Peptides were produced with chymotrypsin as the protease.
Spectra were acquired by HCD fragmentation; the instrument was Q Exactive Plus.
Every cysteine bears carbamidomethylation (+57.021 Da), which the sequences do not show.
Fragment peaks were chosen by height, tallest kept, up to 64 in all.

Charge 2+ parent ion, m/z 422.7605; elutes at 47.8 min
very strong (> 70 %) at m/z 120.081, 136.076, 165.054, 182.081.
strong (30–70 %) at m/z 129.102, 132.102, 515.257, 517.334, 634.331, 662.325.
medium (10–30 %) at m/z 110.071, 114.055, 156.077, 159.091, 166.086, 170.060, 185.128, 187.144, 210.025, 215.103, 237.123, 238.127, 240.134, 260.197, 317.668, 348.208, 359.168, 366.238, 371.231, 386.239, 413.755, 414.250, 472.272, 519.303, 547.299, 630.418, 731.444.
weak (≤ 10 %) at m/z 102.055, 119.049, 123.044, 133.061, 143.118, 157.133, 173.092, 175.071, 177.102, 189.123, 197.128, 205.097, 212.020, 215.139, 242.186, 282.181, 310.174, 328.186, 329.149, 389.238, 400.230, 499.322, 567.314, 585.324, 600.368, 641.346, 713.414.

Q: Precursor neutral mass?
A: M = (m/z − 1.00728) × 2 = 843.506 Da.

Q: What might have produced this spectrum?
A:
  (+42.01)-ATLKEKL - 98%

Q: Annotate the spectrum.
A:
y1 132.102
y4 517.334
y6^2 366.238
b1 114.055
b2 215.103
precursor-H2O^2 413.755
y5 630.418
y2 260.197
KEK internal 386.239
y3-H2O 371.231
b6-H2O^2 348.208
precursor-NH3^2 414.250
b5 585.324
b3-H2O 310.174
y4-H2O 499.322
imm. E 102.055
y2-H2O 242.186
b6 713.414
b5-H2O 567.314
b3 328.186
y3 389.238

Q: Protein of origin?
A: L-lactate dehydrogenase B chain (LDHB, P07195), residues 2 to 8.